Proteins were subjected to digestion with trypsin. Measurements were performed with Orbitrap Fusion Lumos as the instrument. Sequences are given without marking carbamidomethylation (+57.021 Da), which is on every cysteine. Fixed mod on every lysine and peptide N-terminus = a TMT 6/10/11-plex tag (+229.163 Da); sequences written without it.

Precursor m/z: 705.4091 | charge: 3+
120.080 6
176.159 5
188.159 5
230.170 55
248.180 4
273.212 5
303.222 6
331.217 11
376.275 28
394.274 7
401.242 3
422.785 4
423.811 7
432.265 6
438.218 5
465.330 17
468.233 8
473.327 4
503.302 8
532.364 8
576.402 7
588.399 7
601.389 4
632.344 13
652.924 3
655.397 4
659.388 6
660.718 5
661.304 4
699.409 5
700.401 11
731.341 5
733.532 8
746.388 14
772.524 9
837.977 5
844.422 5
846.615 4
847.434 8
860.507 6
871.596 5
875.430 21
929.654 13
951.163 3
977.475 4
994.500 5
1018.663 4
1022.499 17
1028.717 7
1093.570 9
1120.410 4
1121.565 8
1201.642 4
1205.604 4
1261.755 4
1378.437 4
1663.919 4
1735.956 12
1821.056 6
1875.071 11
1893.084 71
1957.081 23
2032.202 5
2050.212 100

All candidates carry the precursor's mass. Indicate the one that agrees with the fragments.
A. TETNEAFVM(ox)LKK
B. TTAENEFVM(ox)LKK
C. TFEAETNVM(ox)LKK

B.

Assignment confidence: 0.99
Interpreted peaks: 230.170 whole tag | 376.275 y1 | 875.430 b6 | 1022.499 b7 | 746.388 b5 | 929.654 y4-CH4SO | 632.344 b4 | 331.217 b1 | 1093.570 a8 | 503.302 b3 | 733.532 y2 | 847.434 a6 | 1121.565 b8 | 423.811 y3²⁺ | 1028.717 y5-CH4SO | 432.265 b2 | 120.080 imm(F) | 303.222 a1 | 994.500 a7 | 699.409 precursor-H2O³⁺ | 846.615 y3